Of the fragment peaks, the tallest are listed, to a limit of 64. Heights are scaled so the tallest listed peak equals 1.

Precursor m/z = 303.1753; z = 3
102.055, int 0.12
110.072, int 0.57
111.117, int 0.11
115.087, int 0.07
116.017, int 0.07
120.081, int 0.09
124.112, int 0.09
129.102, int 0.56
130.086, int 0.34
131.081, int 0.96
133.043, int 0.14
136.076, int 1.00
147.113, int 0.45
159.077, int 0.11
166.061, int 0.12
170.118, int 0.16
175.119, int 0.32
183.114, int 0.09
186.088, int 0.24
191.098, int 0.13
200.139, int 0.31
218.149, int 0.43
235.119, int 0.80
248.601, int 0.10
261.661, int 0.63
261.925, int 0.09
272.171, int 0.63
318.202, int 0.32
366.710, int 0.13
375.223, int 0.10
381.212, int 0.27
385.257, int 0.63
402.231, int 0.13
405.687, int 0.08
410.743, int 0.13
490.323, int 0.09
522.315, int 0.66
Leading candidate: SANLHLPR
Chance of being right: 0.99
Runners-up: -
Formula: C39H66N14O11 | Calculated mass: 906.5035 Da | Precursor mass error: +0.6 ppm | Matched intensity: 49% | Backbone bonds with an ion: 7 of 7 | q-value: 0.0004 | Observed mass: 906.504 Da
What each peak is:
- 110.072: immonium H
- 131.081: a2
- 159.077: b2
- 175.119: y1
- 186.088: int. AN
- 261.661: y4++
- 272.171: y2
- 318.202: y5++
- 366.710: y6-NH3++
- 375.223: y6++
- 385.257: y3
- 402.231: y7-NH3++
- 410.743: y7++
- 522.315: y4

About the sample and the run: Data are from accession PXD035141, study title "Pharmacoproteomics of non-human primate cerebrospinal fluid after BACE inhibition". The specimen is from Macaca mulatta. Sample details: material: cerebrospinal fluid. The protein sample was treated with trypsin for digestion. Spectra were acquired by HCD fragmentation; the instrument was Q Exactive.